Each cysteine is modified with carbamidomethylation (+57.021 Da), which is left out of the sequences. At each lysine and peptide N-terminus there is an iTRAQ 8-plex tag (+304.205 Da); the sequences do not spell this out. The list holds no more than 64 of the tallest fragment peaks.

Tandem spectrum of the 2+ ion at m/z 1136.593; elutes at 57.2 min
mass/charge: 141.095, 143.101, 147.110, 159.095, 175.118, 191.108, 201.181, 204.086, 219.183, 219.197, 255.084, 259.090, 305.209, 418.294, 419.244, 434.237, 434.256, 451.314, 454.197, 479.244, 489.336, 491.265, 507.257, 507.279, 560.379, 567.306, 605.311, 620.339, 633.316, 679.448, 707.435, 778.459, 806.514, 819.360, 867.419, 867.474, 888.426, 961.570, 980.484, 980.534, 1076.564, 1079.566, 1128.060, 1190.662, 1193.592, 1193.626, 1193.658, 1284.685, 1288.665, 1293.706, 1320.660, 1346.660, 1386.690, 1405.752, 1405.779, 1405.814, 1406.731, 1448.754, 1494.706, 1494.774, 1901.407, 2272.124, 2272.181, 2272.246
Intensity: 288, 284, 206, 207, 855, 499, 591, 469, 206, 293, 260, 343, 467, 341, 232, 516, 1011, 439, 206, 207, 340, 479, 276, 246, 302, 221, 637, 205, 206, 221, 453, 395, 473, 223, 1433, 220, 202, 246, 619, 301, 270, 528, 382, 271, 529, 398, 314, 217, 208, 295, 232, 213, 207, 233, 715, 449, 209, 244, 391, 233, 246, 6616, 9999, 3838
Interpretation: EGNFDLVGN(-nh3)NFPVFFIR (prob. 20%); EGNFDLVGNN(-nh3)FPVFFIR (prob. 20%)
Marked peaks, taking the likeliest candidate: 175.12 y1+; 305.21 cleaved tag; 434.26 b1+; 605.31 b3+; 778.46 y6+; 867.42 b5+; 980.48 b6+; 1079.57 b7+; 1128.06 prec-NH3++; 1193.63 y10+; 1405.75 y12+; 1494.71 b11+

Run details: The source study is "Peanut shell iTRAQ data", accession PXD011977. Sample: Arachis hypogaea. Conditions of this sample: run type: fraction series; material: shell; extract: high-pH reversed-phase peptide fraction; itraq channels: mixed treatment conditions. The sample was digested using trypsin. The instrument in this experiment was TripleTOF 5600.